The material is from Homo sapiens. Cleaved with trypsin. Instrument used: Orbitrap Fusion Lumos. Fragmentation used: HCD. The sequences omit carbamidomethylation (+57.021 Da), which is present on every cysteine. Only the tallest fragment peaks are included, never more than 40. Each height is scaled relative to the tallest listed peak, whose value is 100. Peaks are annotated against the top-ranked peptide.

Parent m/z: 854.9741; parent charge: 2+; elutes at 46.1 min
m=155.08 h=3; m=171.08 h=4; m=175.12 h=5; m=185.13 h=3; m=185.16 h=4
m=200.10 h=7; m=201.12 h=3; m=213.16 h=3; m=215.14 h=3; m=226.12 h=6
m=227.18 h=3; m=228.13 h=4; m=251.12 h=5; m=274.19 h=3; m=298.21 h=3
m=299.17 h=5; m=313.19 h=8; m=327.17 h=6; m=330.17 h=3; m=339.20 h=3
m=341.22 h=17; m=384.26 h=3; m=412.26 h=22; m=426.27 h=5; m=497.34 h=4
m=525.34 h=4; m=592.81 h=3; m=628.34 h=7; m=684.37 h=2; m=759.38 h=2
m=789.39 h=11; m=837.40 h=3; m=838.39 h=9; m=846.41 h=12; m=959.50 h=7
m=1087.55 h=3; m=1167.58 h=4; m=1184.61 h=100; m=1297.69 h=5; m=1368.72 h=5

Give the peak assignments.
ion	m/z
y1+ +R	175.12
y2+ +V	274.19
y5+ +PQE	628.34
y6+ +M	759.38
y7+ +S	846.41
y8+ +I	959.50
y9+ +Q	1087.55
y10+ +P	1184.61
y10++	592.81
y11+ +L	1297.69
y12+ +A	1368.72
b2+ +LV	213.16
b3+ +Q	341.22
b4+ +A	412.26
b5+ +L	525.34
y10-NH3+	1167.58
a2+	185.16
a4+	384.26
a5+	497.34
int(AL)	185.13
int(QA)	200.10
int(IS)	201.12
int(PQ)	226.12
int(VQ)	228.13
int(VQA)	299.17
int(QAL)	313.19
int(LPQ)	339.20

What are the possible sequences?
- LVQALPQISMPQEVR | firm

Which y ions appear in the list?
y1, y2, y5, y6, y7, y8, y9, y10, y11 and y12.

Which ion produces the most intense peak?
What appears at m/z 1184.61 is y10+, namely the last 10 residues (PQISMPQEVR), charge 1+.